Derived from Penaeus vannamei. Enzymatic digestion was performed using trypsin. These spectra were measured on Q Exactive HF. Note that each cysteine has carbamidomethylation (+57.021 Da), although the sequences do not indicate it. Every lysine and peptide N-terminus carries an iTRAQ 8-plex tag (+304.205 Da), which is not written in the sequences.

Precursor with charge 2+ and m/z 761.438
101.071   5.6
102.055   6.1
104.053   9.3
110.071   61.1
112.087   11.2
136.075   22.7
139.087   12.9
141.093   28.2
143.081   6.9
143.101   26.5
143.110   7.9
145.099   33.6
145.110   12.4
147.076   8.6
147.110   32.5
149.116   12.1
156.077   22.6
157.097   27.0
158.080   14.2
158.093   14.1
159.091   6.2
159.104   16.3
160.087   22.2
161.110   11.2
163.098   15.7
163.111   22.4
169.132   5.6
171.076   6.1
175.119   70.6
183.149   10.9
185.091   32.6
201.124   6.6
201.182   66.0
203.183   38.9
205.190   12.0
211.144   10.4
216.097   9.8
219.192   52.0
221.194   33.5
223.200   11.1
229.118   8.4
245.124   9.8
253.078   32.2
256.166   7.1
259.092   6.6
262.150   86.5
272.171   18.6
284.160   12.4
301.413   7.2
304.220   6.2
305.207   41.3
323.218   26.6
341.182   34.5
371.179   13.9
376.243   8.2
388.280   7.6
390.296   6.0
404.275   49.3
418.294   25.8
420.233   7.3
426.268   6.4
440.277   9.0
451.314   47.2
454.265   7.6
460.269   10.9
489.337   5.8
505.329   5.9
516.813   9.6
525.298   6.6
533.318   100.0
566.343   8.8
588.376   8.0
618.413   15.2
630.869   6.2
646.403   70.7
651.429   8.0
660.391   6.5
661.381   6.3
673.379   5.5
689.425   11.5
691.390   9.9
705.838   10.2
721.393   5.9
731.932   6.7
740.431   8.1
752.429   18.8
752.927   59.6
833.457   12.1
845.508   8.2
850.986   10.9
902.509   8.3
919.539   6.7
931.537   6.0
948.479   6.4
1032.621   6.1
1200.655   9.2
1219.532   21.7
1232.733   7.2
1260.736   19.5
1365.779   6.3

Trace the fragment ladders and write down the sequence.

With a charge of 2+, the precursor at m/z 761.438 amounts to 1520.861 Da as a neutral molecule.

In the y series, reading runs from the C-terminus and begins at water plus a proton (19.018):
y1 175.119: +156.101 = R
y2 262.150: +87.031 = S
y? 833.457: +571.307 = an unread stretch
y? 948.479: +115.022 = D
The last y ion falls 573.39 short of MH+, which corresponds to a gap that fits L/I + R, after taking off the terminal +304.21 (order open)

b series (read from the N-terminus; start 1.007, a proton):
b1 418.294: +417.287 = L/I with the terminal +304.21
b3 689.425: +271.131 = a gap that fits D + R (order open)
b5 919.539: +230.114 = a gap that fits M + V (order open)
b6 1032.621: +113.082 = L/I
b8 1260.736: +228.115 = a gap that fits D + L/I, or E + V (order open)
MH+ minus water minus the last b ion: 243.12 = a gap that fits R + S (order open)

From b 418.294, y 948.479 and the neutral mass: 156.10 = R

What the steps support is LRD{230.114}L{228.115}SR; they leave the rest open. Each L may be isoleucine.

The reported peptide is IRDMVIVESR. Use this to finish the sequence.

230.114 Da is MV, whose residues add up to 230.109.
228.115 Da is VE, whose residues add up to 228.111.
Its calculated mass is 1520.865 Da, and the precursor gives 1520.861.

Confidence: very strong, 99%
Assigned peaks: 102.055 = imm. E; 104.053 = imm. M; 112.087 = imm. R-NH3; 158.093 = y1-NH3; 175.119 = y1; 245.124 = y2-NH3; 262.150 = y2; 390.296 = a1; 418.294 = b1; 460.269 = b5²⁺; 516.813 = b6²⁺; 566.343 = b7²⁺; 630.869 = b8²⁺; 689.425 = b3; 752.429 = p-H2O²⁺; 752.927 = p-NH3²⁺; 833.457 = y7; 902.509 = b5-NH3; 919.539 = b5; 948.479 = y8; 1032.621 = b6; 1232.733 = a8; 1260.736 = b8